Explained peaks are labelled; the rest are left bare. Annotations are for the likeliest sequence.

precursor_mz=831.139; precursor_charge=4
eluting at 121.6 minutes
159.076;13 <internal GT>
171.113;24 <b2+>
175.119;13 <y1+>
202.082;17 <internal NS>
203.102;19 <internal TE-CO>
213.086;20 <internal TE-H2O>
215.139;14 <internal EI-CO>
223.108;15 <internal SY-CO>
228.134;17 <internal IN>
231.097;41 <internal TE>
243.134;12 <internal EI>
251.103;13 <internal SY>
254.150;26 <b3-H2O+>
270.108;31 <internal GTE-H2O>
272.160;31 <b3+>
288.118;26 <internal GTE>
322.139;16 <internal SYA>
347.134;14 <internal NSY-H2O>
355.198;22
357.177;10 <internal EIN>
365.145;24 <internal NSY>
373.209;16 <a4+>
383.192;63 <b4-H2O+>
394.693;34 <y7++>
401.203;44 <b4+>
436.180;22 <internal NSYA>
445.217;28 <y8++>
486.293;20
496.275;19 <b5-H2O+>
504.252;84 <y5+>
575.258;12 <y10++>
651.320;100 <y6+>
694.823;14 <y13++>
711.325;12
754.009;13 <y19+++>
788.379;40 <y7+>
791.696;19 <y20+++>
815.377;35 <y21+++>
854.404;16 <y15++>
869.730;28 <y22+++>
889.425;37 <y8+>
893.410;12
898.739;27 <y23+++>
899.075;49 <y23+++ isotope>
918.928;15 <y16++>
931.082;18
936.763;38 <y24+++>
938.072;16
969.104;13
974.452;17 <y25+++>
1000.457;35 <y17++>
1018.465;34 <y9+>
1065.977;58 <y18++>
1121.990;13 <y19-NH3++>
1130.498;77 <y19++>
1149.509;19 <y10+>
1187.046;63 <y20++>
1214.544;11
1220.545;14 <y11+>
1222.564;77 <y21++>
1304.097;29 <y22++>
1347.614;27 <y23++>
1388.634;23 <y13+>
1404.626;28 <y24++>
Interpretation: LGTEINSYALEMYERYPAAMETHFGGSQR
ID confidence: 99%
PTMs: none
Elemental formula: C145H217N39O47S2
Calculated monoisotopic mass: 3320.5230 Da
Protein match: McrA (mcrA, G3EKH7)

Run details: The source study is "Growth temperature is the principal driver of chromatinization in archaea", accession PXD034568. The study asks what drives the large variation in nucleoid-associated protein (NAP) abundance across archaea, combining phylogenomics with quantitative proteomics. This deposit holds whole-cell extract proteomes of Methanomassiliicoccus luminyensis, used to measure relative NAP investment as a fraction of total protein. Sample details: organism: Methanomassiliicoccus luminyensis; strain: DSM 25720; material: cells; extract: whole cell extract; time: 10 days growth. The digesting enzyme was trypsin. MS2 spectra: HCD, acquired on Q Exactive.